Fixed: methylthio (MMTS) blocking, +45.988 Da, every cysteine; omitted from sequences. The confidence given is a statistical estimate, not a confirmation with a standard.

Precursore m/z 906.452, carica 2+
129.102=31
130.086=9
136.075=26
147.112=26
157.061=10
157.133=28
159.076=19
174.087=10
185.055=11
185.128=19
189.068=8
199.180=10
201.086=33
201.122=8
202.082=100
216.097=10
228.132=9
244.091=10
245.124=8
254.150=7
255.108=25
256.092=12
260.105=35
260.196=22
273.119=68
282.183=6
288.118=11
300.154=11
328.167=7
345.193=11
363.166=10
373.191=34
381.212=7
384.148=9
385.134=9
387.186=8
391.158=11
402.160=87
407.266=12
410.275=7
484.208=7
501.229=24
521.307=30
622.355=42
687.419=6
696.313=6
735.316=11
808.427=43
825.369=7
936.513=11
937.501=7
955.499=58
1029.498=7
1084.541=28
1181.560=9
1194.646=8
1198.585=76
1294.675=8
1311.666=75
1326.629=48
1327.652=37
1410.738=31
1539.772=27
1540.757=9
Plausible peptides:
1. NSAEVLNEFWTNFLK, probability 99%
PTMs: none
Calculated mass: 1810.8890 Da
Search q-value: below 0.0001
Taxon: Saccharomyces cerevisiae
Observed mass: 1810.889 Da
Order taken from the database: N1-S2
Matched peaks: 129.102 is y1-H2O | 130.086 is y1-NH3 | 147.112 is y1 | 159.076 is SA internal | 174.087 is a2 | 185.055 is b2-NH3 | 201.086 is AE internal | 202.082 is b2 | 216.097 is TN internal | 228.132 is LN internal | 244.091 is NE internal | 245.124 is a3 | 255.108 is b3-H2O | 256.092 is b3-NH3 | 260.196 is y2 | 273.119 is b3 | 288.118 is SAE internal | 300.154 is AEV internal | 363.166 is TNF internal | 384.148 is b4-H2O | 385.134 is b4-NH3 | 387.186 is SAEV internal | 391.158 is NEF internal | 402.160 is b4 | 407.266 is y3 | 501.229 is b5 | 521.307 is y4 | 622.355 is y5 | 808.427 is y6 | 955.499 is y7 | 1084.541 is y8 | 1181.560 is y9-NH3 | 1198.585 is y9 | 1311.666 is y10 | 1410.738 is y11 | 1539.772 is y12

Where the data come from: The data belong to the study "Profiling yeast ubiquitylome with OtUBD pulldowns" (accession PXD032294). The specimen is from Saccharomyces cerevisiae. Experimental condition: material: whole cell lysate, affinity pulldown eluate; medium: YPD; time: mid-exponential phase. The digest was prepared with trypsin. Spectrometer: Q Exactive.